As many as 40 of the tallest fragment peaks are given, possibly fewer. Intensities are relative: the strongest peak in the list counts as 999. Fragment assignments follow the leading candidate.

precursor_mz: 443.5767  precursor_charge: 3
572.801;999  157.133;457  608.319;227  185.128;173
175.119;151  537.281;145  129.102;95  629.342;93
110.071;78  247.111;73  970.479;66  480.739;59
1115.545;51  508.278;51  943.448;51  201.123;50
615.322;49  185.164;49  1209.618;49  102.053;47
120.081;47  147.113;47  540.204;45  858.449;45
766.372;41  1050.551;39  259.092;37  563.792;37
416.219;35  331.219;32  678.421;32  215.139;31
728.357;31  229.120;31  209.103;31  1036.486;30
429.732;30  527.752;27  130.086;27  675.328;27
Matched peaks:
| m/z | ion |
|---|---|
| 175.119 | y1 +R |
| 331.219 | y2 +R |
| 508.278 | y8(2+) |
| 572.801 | y9(2+) +E |
| 608.319 | y10(2+) +A |
| 185.128 | b2 +LA |
| 563.792 | y9-18(2+) |
| 157.133 | a2 |
| 201.123 | internal EV-28 |
| 229.120 | internal EV |
| 259.092 | internal EE |
| 102.053 | immonium E |
Candidate: LAEEVEVVERR (almost certain, 99%)
Calculated mass: 1327.7096 Da
Precursor error: -1.0 ppm
Cleavages seen: 5 of 10
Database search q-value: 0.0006
Neutral mass: 1327.708 Da
Residues whose order the peaks leave open: E4-E9

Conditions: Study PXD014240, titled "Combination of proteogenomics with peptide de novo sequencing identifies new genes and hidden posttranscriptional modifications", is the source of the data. Sample species: Sordaria macrospora. The sample: strain: R19027 (wild type); genotype: wild type; genome: PRJNA391581; material: mycelium; time: 7 days; medium: BMM liquid medium; method: trypsin digestion, pH 8. The protein sample was treated with trypsin for digestion.